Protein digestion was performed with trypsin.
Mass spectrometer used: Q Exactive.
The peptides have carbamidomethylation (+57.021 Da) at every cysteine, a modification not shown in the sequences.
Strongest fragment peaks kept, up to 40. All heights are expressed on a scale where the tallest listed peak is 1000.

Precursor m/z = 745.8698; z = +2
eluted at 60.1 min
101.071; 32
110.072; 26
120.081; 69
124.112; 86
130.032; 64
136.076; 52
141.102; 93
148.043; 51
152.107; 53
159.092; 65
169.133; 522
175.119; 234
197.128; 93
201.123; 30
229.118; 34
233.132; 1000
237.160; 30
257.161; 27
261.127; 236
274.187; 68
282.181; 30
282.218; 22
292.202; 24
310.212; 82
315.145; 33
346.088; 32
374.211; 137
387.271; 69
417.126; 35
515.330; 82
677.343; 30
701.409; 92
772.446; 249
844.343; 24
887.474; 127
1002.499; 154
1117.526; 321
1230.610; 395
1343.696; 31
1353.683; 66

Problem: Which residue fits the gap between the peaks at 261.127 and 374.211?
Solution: They sit 113.084 apart, and that matches leucine or isoleucine (L/I) (residue mass 113.084).

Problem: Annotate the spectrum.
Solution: y1 175.119, y2 274.187, y3 387.271, y4 515.330, y5 701.409, y6 772.446, y7 887.474, y8 1002.499, y9 1117.526, y10 1230.610, y11 1343.696, b2 261.127, b3 374.211, y2-NH3 257.161, b2-CH4SO 197.128, b3-CH4SO 310.212, a2 233.132, internal LD-CO 201.123, internal LD 229.118, internal WQ 315.145, internal DDD 346.088, internal DDDA 417.126, immonium Q 101.071, immonium W 159.092

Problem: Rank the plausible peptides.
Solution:
* M[Oxidation]ILDDDAWQIVR: 0.99

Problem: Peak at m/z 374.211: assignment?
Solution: The identity of the m/z 374.211 peak is b3: the first 3 residues (MIL), charge 1+.

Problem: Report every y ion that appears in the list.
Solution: y1, y2, y3, y4, y5, y6, y7, y8, y9, y10 and y11.

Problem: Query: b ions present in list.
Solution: b2 and b3.